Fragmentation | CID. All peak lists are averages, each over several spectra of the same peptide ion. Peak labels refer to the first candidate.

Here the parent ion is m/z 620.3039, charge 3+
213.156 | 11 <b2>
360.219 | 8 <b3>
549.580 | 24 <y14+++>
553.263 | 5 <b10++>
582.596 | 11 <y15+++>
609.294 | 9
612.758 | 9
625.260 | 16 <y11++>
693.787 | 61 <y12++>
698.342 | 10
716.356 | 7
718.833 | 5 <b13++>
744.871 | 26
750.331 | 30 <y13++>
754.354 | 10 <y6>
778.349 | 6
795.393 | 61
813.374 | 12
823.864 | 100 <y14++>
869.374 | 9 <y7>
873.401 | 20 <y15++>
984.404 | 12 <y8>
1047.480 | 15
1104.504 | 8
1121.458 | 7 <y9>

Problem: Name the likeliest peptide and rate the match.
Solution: {"LVFIHGAHDDTTEFEK": "very strong, 99%"}